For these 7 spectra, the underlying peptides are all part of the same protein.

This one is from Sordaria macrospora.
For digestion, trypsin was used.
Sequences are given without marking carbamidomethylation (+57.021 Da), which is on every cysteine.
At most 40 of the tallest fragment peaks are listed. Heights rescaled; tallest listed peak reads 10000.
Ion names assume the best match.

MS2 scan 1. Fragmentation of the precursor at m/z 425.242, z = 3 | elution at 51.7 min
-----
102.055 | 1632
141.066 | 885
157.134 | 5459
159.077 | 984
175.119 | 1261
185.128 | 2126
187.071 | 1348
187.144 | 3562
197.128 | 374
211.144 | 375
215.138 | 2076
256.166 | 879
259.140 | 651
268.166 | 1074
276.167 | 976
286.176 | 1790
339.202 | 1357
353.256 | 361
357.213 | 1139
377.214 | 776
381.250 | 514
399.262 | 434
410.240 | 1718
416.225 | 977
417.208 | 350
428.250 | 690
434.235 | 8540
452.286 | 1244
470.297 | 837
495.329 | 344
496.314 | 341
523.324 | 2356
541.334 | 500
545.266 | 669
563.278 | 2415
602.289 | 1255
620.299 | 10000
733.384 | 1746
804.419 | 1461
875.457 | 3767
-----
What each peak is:
y1 +R: 175.119
y2 +T: 276.167
y3 +T: 377.214
y4 +G: 434.235
y5 +E: 563.278
y6 +G: 620.299
y7 +L: 733.384
y8 +A: 804.419
y9 +A: 875.457
b2 +AL: 185.128
b3 +T: 286.176
b4 +L: 399.262
b5 +A: 470.297
b6 +A: 541.334
y2-NH3: 259.140
y4-H2O: 416.225
y4-NH3: 417.208
y5-H2O: 545.266
y6-H2O: 602.289
b3-H2O: 268.166
b4-H2O: 381.250
b5-H2O: 452.286
b6-H2O: 523.324
a2: 157.134
int GT-H2O: 141.066
int GT: 159.077
int GE: 187.071
int LT-CO: 187.144
int LT-H2O: 197.128
int LT: 215.138
int LAA: 256.166
int TLAA: 357.213
imm(E): 102.055
Best match: ALTLAALGEGTTR, probability 99%

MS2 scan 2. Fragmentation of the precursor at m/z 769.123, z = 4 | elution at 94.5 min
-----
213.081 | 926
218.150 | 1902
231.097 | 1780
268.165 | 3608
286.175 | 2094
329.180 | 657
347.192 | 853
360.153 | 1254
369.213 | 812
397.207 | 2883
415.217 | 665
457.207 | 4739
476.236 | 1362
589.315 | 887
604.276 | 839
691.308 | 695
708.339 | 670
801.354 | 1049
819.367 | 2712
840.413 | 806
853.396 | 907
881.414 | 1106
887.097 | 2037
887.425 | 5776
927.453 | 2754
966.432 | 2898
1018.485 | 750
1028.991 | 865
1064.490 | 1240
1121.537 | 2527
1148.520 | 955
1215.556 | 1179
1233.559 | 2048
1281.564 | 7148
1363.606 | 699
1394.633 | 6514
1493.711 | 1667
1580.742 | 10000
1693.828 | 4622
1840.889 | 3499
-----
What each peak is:
y2 +AK: 218.150
y3 +E: 347.192
y4 +E: 476.236
y5 +L: 589.315
y7 +NH: 840.413
y8 +S: 927.453
y10 +GH: 1121.537
y11 +C: 1281.564
y12 +I: 1394.633
y15 +LSV: 1693.828
y16 +F: 1840.889
y23³⁺: 887.097
b3 +ALT: 286.175
b4 +E: 415.217
b9: 1018.485
b11 +SQ: 1233.559
b13 +FL: 1493.711
b14 +S: 1580.742
y3-H2O: 329.180
b3-H2O: 268.165
b4-H2O: 397.207
b8-H2O: 853.396
b11-H2O: 1215.556
b12-NH3: 1363.606
int TE: 231.097
int PFD: 360.153
int PPFD: 457.207
int PPFDF: 604.276
int PPFDFS: 691.308
y23³⁺ 13C: 887.425
Best match: ALTEPPFDFSQFLSVICGHSNHLEEAK, probability 99%

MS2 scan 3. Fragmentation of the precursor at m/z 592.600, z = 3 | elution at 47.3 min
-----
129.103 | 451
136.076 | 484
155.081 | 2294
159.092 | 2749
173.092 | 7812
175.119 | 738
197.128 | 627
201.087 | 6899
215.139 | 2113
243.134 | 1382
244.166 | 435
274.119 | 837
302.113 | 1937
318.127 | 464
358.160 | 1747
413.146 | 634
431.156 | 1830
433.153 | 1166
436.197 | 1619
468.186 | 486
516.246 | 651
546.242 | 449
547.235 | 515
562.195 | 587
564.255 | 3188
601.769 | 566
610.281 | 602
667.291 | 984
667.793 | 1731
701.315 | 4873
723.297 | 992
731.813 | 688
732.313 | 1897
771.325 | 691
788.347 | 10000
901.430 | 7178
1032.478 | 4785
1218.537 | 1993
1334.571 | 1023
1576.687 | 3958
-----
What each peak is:
y1 +R: 175.119
y3 +CT: 436.197
y4 +Q: 564.255
y5 +H: 701.315
y6 +S: 788.347
y7 +L: 901.430
y8 +M: 1032.478
y10²⁺ +DW: 667.291
y11²⁺ +E: 731.813
b2 +AE: 201.087
y4-H2O: 546.242
y4-NH3: 547.235
y4-NH3²⁺: 274.119
y6-NH3: 771.325
y11-NH3²⁺: 723.297
a2: 173.092
int EI-CO: 215.139
int EI: 243.134
int DW: 302.113
int WM: 318.127
int IED: 358.160
int EDW-H2O: 413.146
int EDW: 431.156
int DWM: 433.153
int EDWM: 562.195
imm(W): 159.092
Best match: AEIEDWMLSHQCTR, probability 99%

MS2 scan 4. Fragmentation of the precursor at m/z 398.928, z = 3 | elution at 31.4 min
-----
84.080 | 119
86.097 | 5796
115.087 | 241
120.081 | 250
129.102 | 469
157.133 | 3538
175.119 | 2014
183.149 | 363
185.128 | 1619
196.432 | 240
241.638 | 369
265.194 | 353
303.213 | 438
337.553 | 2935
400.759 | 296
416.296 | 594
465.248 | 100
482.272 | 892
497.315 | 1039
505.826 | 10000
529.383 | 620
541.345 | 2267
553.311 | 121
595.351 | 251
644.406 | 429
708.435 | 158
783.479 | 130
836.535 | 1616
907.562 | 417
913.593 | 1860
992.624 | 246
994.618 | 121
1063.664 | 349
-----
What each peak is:
y1 +R: 175.119
y2 +K: 303.213
y3 +L: 416.296
y4 +I: 529.383
y4²⁺: 265.194
y5 +D: 644.406
y6²⁺ +R: 400.759
y7 +I: 913.593
y8²⁺ +P: 505.826
y8³⁺: 337.553
y9²⁺ +A: 541.345
b2 +LA: 185.128
y6-NH3: 783.479
y8-NH3²⁺: 497.315
y9-H2O: 1063.664
a2: 157.133
int PIRD: 482.272
int PIRDI: 595.351
int PIRDIL: 708.435
imm(K-NH3): 84.080
imm(L/I): 86.097
Best match: LAPIRDILKR, probability 99%

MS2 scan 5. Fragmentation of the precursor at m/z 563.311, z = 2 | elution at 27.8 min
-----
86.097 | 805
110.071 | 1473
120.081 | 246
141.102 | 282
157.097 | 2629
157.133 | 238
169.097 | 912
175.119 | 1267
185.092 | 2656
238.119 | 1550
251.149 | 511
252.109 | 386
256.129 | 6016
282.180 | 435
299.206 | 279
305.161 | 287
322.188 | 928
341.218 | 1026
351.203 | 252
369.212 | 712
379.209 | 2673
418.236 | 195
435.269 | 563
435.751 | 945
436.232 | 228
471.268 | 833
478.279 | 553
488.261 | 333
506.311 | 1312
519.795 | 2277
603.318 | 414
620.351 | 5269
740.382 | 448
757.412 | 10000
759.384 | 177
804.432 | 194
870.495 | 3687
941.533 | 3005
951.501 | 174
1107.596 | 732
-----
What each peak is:
y1 +R: 175.119
y2 +F: 322.188
y3 +L: 435.269
y4 +A: 506.311
y5 +N: 620.351
y6 +H: 757.412
y6²⁺: 379.209
y7 +L: 870.495
y7²⁺: 435.751
y8 +A: 941.533
y8²⁺: 471.268
y9²⁺ +P: 519.795
b2 +SP: 185.092
b3 +A: 256.129
b4 +L: 369.212
b8: 804.432
b9 +F: 951.501
y2-NH3: 305.161
y5-NH3: 603.318
y6-NH3: 740.382
b3-H2O: 238.119
b4-H2O: 351.203
b5-H2O: 488.261
a2: 157.097
a4: 341.218
int PA-CO: 141.102
int PA: 169.097
int LH: 251.149
int HN: 252.109
int PAL: 282.180
int ALHN: 436.232
imm(L/I): 86.097
imm(H): 110.071
imm(F): 120.081
Best match: SPALHNALFR, probability 99%

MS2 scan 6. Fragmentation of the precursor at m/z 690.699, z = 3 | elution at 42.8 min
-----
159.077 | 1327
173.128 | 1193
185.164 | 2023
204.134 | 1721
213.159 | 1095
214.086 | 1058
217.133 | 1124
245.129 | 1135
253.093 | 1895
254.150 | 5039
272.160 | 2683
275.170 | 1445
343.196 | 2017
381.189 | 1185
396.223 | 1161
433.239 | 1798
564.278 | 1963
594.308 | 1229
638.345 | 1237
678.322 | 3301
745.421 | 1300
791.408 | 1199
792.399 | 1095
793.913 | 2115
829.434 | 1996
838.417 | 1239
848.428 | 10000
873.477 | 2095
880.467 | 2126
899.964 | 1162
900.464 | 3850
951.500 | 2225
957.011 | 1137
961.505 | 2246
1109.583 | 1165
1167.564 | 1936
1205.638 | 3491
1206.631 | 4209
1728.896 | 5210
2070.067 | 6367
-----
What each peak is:
y2 +GK: 204.134
y3 +A: 275.170
y5 +GT: 433.239
y6 +M: 564.278
y7 +N: 678.322
y8 +L: 791.408
y9 +G: 848.428
y10 +I: 961.505
y12 +PF: 1205.638
y18²⁺: 899.964
b2 +AS: 159.077
b3 +L: 272.160
b4 +A: 343.196
b11: 1109.583
y12-H2O²⁺: 594.308
b3-H2O: 254.150
b5-H2O: 396.223
prec: 2070.067
int PF-CO: 217.133
int PF: 245.129
int HD: 253.093
int HDK: 381.189
y12 13C: 1206.631
Best match: ASLAAAHDKPFIGLNMGTAGK, probability 99%

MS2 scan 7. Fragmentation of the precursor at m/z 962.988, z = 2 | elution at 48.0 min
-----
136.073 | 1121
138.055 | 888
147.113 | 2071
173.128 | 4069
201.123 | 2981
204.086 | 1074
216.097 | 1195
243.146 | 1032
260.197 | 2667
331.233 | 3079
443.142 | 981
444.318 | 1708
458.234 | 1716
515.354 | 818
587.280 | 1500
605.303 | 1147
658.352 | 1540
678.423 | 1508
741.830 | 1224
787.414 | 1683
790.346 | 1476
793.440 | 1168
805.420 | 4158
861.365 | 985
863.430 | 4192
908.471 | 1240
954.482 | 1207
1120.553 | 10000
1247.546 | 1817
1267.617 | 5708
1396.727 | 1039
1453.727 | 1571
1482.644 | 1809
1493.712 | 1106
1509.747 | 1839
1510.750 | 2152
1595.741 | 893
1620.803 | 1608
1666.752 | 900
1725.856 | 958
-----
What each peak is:
y1 +K: 147.113
y2 +L: 260.197
y3 +A: 331.233
y4 +L: 444.318
y5 +A: 515.354
y6 +Y: 678.423
y7 +D: 793.440
y8 +D: 908.471
y10 +PD: 1120.553
y11 +F: 1267.617
y14 +GGK: 1509.747
b2 +TV: 201.123
b7: 658.352
b8 +F: 805.420
b12: 1247.546
y15-NH3: 1620.803
b8-H2O: 787.414
a2: 173.128
int SQ: 216.097
int GGK: 243.146
int PDDD: 443.142
imm(Y): 136.073
y14 13C: 1510.750
Best match: TVSQGGKFPDDDYALALK, probability 99%

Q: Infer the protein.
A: Pentafunctional AROM polypeptide (SMACR_02366, A0A8S8ZL03).